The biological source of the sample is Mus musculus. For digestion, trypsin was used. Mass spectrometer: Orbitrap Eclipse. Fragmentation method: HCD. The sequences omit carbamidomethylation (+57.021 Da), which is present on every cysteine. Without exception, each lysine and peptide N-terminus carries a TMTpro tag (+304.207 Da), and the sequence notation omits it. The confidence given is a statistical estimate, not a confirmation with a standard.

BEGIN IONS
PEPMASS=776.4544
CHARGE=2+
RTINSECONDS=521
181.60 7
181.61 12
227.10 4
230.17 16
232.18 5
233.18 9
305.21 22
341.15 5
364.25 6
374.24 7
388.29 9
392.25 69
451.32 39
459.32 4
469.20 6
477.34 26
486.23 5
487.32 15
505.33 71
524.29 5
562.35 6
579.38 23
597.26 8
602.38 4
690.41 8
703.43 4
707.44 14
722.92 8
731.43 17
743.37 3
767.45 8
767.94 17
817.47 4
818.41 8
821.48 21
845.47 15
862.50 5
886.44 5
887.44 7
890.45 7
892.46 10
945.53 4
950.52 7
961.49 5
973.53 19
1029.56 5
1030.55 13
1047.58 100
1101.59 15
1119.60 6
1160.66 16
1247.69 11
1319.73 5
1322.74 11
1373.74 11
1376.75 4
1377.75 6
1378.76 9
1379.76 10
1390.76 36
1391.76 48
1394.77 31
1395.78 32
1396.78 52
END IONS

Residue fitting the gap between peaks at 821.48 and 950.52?
The match is glutamate (E): gap 129.04, residue mass 129.04.

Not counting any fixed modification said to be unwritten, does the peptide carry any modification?
No, there is none to report.

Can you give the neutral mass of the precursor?
The expression (m/z − 1.00728) × 2 evaluates to 1550.894 Da.

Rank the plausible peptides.
#1 SLPENQQK (99%)

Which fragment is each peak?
{"internal PE": 227.10, "tag ion": 305.21, "internal PEN": 341.15, "a1": 364.25, "b1": 392.25, "y1": 451.32, "internal PENQ": 469.20, "a2": 477.34, "b2-18": 487.32, "b2": 505.33, "y6(2+)": 524.29, "y2-17": 562.35, "y2": 579.38, "internal PENQQ": 597.26, "b3": 602.38, "y3-17": 690.41, "a4": 703.43, "y3": 707.44, "b4": 731.43, "prec-18(2+)": 767.45, "prec-17(2+)": 767.94, "a5": 817.47, "y4": 821.48, "b5": 845.47, "a6": 945.53, "y5": 950.52, "b6": 973.53, "y6-18": 1029.56, "y6-17": 1030.55, "y6": 1047.58, "b7": 1101.59, "y7": 1160.66}

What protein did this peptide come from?
Carnosine N-methyltransferase (Carnmt1, Q80UY1), residues 84 to 91.

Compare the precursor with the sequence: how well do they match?
Expected m/z 776.4530; deviation +1.9 ppm.